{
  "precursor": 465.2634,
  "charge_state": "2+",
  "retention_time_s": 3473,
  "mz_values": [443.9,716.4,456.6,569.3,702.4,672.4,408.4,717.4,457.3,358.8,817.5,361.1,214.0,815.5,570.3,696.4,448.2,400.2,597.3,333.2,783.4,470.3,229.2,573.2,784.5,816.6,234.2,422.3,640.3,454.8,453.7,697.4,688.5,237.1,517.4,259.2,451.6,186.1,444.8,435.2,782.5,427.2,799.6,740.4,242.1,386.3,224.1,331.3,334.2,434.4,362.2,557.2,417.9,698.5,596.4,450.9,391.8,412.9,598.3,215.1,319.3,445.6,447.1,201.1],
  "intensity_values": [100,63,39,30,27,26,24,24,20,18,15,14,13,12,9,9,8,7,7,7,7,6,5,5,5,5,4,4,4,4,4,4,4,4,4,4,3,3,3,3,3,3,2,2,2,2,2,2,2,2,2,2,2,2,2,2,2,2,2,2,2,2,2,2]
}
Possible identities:
1) [Carbamyl]-AVFVHVSK - 0.80
Identified fragments: 716.4 (y6), 456.6 (p-H2O(2+)), 569.3 (y5), 408.4 (y7(2+)), 717.4 (y6 iso1), 358.8 (y6(2+)), 361.1 (b3), 214.0 (b2), 815.5 (y7), 570.3 (y5 iso1), 696.4 (b6), 597.3 (b5), 783.4 (b7), 470.3 (y4), 784.5 (b7 iso1), 816.6 (y7 iso1), 234.2 (y2), 697.4 (b6 iso1), 186.1 (a2), 362.2 (b3 iso1), 598.3 (b5 iso1)

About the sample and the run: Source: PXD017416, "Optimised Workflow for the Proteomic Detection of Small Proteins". Taxonomy: Bacillus subtilis subsp. subtilis str. 168. Sample details: strain: 168 trp+; material: cells; extract: Lys-C digest; method: LTQ Orbitrap Elite, CID. Ions fragmented via CID. Expect fragment mass errors of up to 0.5 m/z.